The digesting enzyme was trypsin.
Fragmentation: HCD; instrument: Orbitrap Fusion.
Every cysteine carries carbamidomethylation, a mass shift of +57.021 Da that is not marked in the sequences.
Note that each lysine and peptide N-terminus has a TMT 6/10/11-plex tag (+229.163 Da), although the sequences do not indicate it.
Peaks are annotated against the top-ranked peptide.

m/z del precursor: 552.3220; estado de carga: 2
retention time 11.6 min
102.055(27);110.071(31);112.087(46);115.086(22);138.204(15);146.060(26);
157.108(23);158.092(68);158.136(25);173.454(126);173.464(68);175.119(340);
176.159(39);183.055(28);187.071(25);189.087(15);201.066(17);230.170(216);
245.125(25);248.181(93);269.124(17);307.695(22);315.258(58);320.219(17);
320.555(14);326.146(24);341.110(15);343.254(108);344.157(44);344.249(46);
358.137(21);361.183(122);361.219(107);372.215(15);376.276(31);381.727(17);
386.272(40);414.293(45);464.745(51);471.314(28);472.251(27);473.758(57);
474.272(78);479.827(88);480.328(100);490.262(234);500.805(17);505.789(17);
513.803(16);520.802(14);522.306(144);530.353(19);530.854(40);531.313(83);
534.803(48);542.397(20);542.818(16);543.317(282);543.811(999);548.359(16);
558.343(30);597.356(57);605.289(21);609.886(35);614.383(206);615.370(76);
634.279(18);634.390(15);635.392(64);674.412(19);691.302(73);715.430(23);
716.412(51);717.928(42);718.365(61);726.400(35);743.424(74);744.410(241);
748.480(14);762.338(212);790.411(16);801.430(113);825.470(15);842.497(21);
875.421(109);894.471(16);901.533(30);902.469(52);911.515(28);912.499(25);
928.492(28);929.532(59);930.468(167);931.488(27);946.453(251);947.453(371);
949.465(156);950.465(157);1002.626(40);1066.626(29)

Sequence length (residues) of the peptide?
A total of 7 residues.

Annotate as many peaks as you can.
175.119 -> y1 +R, 361.219 -> y3 +VS, 490.262 -> y4 +E, 605.289 -> y5 +D, 718.365 -> y6 +L, 386.272 -> b1 +R, 614.383 -> b3 +LD, 743.424 -> b4 +E, 372.215 -> b4++, 842.497 -> b5 +V, 929.532 -> b6 +S, 157.108 -> y1-H2O, 158.092 -> y1-NH3, 245.125 -> y2-NH3, 472.251 -> y4-H2O, 597.356 -> b3-NH3, 726.400 -> b4-NH3, 825.470 -> b5-NH3, 911.515 -> b6-H2O, 912.499 -> b6-NH3, 715.430 -> a4, 901.533 -> a6, 543.317 -> parent-H2O++, 543.811 -> parent-NH3++, 102.055 -> immonium E, 112.087 -> immonium R-NH3, 230.170 -> intact tag

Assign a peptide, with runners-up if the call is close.
RLDEVSR
ID confidence: 0.99
Likely co-fragmented peptide: LAGSGEGER (2+), giving 361.183 -> y3, 414.293 -> b2, 471.314 -> b3, 558.343 -> b4, 615.370 -> b5, 634.279 -> y6, 691.302 -> y7, 744.410 -> b6, 762.338 -> y8, 801.430 -> b7, 930.468 -> b8